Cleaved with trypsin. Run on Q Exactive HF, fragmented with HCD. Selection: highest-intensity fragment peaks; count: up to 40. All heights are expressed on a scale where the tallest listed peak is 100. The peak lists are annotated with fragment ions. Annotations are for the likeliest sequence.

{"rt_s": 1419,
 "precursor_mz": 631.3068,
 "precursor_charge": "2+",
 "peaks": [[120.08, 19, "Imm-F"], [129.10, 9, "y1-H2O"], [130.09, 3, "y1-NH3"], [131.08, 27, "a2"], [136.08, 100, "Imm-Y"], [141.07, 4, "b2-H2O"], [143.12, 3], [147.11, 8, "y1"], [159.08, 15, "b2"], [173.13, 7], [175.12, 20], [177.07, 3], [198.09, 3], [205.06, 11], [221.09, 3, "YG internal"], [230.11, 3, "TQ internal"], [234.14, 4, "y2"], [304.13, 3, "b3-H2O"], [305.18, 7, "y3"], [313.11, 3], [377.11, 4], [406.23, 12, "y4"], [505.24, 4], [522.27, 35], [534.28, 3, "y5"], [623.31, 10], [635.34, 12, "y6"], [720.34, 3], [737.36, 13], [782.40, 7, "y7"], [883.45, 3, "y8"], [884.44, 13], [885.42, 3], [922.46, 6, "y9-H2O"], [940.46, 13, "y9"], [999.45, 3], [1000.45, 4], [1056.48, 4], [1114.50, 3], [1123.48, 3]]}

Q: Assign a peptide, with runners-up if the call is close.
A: SAYGTFTQTASK (confidence 99%)

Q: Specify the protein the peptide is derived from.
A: Mitochondrial carrier (PTTT1_LOCUS15778, A0A8J9X3F5), residues 191 to 202.

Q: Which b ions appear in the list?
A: b2.

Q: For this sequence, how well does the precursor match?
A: The calculated m/z comes out at 631.3066, for an error of +0.3 ppm.

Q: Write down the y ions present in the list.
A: y1, y2, y3, y4, y5, y6, y7, y8 and y9.